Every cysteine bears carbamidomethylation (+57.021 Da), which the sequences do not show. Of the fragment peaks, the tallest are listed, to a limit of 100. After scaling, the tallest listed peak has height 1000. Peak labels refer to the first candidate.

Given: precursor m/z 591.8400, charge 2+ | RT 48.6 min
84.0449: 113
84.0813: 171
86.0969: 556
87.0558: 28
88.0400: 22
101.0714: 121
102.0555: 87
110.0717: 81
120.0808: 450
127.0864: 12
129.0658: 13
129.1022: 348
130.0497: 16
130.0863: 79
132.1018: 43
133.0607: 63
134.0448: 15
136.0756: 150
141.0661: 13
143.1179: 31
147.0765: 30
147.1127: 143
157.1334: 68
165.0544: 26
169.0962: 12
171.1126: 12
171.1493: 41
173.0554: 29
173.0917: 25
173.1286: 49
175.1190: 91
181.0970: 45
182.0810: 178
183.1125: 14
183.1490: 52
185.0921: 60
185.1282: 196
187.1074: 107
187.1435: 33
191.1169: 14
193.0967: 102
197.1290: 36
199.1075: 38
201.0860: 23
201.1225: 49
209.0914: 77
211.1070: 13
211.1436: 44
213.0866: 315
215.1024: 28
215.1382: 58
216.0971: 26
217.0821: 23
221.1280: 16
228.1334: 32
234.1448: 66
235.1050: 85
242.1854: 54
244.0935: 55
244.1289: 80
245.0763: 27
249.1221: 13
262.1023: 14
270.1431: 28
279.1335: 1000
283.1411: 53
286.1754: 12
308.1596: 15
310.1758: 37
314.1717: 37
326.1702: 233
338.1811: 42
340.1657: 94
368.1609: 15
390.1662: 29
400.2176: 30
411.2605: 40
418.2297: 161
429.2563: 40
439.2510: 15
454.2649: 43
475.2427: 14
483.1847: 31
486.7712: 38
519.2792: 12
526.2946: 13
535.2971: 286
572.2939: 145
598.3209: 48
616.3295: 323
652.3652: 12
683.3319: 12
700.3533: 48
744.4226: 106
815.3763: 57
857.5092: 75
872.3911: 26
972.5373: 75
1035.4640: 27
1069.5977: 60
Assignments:
mz,ion
84.08,Imm-K-17
86.10,Imm-L/I
88.04,Imm-D
129.10,y1-18
130.09,y1-17
147.11,y1
183.15,a2
211.14,b2
234.14,y2
308.16,b3-18
326.17,b3
400.22,y4-18
411.26,a4
418.23,y4
429.26,y8^2
439.25,b4
454.26,int(PDIK)
486.77,y9^2
519.28,y5
526.29,y10-18^2
535.30,y10^2
598.32,y6-18
616.33,y6
652.37,int(PDIKPT)
744.42,y7
857.51,y8
972.54,y9
1069.60,y10
Possible identities:
#1 IPDIKPTPSSK, almost certain, 99%
Mods: none; Calculated monoisotopic mass: 1181.6656 Da; Explained intensity: 38%; Bonds covered: 9 of 10; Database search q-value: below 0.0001; Protein match: Myomesin-2 isoform X1 (myom2b, A0AC58H3X5); Protein positions: 1402-1412; Taxon: Danio rerio

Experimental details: The sample analysed here came from Danio rerio. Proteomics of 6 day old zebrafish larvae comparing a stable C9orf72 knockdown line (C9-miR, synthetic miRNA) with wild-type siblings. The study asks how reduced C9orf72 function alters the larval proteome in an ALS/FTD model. Recorded for this sample: material: whole larvae; time: 6 days post fertilization. The protease here was trypsin. What were the spectra measured on? Q Exactive.